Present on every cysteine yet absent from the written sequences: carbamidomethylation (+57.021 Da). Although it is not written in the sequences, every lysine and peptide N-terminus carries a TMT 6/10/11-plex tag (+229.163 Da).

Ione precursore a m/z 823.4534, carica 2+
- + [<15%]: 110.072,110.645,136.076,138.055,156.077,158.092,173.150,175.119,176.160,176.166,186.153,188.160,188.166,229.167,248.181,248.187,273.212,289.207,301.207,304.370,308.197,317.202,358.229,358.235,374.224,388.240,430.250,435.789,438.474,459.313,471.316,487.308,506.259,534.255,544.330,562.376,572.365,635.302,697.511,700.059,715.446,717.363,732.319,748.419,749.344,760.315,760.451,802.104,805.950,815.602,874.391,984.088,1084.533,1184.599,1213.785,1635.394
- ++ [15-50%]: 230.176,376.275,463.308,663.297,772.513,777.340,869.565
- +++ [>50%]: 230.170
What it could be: {"SGCENPPIVSK": "99%"}
Molecular formula: C65[13C]8H122N16[15N]2O22S; Mass error: +0.7 ppm; Matched intensity: 56%; Cleavages seen: 9 of 10; Protein: TOX high mobility group box family member 4 (TOX4, O94842); Residues: 575-585; Neutral mass: 1644.892 Da; Order not shown by the fragments: P7-I8
Peak assignments:
| m/z | ion |
|---|---|
| 230.170 | tag ion |
| 289.207 | a1 |
| 308.197 | internal-PPI |
| 317.202 | b1 |
| 374.224 | b2 |
| 376.275 | y1 |
| 463.308 | y2 |
| 506.259 | a3 |
| 534.255 | b3 |
| 562.376 | y3 |
| 635.302 | a4 |
| 663.297 | b4 |
| 749.344 | a5 |
| 760.315 | b5-17 |
| 772.513 | y5 |
| 777.340 | b5 |
| 869.565 | y6 |
| 874.391 | b6 |
| 1084.533 | b8 |

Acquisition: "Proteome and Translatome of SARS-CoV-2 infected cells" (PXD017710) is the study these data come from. The sample originates from Homo sapiens. Conditions of this sample: run type: fraction series; material: cells; fraction: 4. Digested with trypsin. Run on Q Exactive HF, fragmented with HCD.